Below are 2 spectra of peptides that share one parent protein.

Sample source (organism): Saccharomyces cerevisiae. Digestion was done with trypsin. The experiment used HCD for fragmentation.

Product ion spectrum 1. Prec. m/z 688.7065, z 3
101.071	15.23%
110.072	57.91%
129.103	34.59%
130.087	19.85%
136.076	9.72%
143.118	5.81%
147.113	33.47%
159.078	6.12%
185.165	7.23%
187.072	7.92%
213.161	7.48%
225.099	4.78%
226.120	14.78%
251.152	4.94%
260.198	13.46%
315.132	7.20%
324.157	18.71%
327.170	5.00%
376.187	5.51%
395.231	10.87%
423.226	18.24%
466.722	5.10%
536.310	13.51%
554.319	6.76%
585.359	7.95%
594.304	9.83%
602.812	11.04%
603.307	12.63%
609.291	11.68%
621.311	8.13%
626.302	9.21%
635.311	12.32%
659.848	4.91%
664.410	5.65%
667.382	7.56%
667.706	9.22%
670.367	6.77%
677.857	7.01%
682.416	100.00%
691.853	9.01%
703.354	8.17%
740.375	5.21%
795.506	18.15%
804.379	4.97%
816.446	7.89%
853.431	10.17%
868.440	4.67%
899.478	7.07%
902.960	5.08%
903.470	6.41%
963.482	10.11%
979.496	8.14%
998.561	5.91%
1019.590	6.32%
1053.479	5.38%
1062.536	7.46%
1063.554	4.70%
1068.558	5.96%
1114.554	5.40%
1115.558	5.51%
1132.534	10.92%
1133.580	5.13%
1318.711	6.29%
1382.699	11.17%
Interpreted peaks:
* 101.071 = immonium Q
* 110.072 = immonium H
* 129.103 = y1-18
* 130.087 = y1-17
* 136.076 = immonium Y
* 147.113 = y1
* 185.165 = int. VL-28
* 213.161 = int. VL
* 225.099 = int. SH
* 226.120 = b2-18
* 251.152 = int. HL
* 260.198 = y2
* 324.157 = int. PPE
* 423.226 = int. PPEV
* 466.722 = b7^2
* 536.310 = int. PPEVL
* 585.359 = y5
* 626.302 = b10-18^2
* 635.311 = b10^2
* 664.410 = y6-18
* 682.416 = y6
* 691.853 = b11^2
* 740.375 = b12^2
* 795.506 = y7
* 804.379 = b6
* 853.431 = b14^2
* 868.440 = b7-64
* 902.960 = b15^2
* 1019.590 = y9
* 1068.558 = b9-64
* 1114.554 = b9-18
* 1115.558 = b9-18 iso1
* 1382.699 = b11
Best candidate: KDHM(ox)YLQLSHLPPEVLK
Conf.: 99%

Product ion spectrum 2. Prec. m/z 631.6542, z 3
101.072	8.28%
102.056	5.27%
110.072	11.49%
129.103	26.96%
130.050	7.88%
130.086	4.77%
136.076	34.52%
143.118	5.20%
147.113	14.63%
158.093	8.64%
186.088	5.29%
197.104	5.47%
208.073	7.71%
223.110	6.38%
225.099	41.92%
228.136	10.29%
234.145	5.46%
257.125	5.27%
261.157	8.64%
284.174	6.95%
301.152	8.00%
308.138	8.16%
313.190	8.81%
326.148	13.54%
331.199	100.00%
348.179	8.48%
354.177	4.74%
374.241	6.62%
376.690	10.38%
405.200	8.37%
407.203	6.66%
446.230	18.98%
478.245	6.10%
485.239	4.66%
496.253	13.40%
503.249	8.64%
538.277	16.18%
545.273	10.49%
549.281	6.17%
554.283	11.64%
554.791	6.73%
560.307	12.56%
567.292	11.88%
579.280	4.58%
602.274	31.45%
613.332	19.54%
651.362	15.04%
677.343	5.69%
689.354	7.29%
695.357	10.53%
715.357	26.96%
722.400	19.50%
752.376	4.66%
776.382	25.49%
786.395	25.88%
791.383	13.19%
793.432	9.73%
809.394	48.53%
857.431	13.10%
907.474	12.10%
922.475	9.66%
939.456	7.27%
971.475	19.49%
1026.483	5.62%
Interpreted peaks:
* 101.072 = immonium Q
* 110.072 = immonium H
* 129.103 = y1-18
* 130.086 = y1-17
* 147.113 = y1
* 158.093 = int. QG-28
* 186.088 = int. QG
* 197.104 = a2
* 225.099 = b2
* 228.136 = int. IN
* 257.125 = int. AQG
* 284.174 = y2
* 308.138 = b3-18
* 313.190 = int. AALG
* 326.148 = b3
* 348.179 = b7^2
* 376.690 = b8^2
* 405.200 = b9^2
* 407.203 = b4-18
* 478.245 = b5-18
* 496.253 = b5
* 538.277 = y5-64
* 545.273 = b12-18^2
* 549.281 = b6-18
* 554.283 = b12^2
* 567.292 = b6
* 602.274 = y5
* 651.362 = y6-64
* 677.343 = b7-18
* 695.357 = b7
* 715.357 = y6
* 722.400 = y7-64
* 752.376 = b8
* 786.395 = y7
* 791.383 = b9-18
* 793.432 = y8-64
* 809.394 = b9
* 857.431 = y8
* 907.474 = y9-64
* 922.475 = b10
* 971.475 = y9
Best candidate: SHTVAAQGGINAALGNM(ox)HK
Conf.: 99%

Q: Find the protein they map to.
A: Succinate dehydrogenase [ubiquinone] flavoprotein subunit, mitochondrial (SDH1, Q00711).

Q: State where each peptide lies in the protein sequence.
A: SHTVAAQGGINAALGNMHK (89-107), KDHMYLQLSHLPPEVLK (352-368).

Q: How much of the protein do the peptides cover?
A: The covered part amounts to 36 of 640 residues (6%).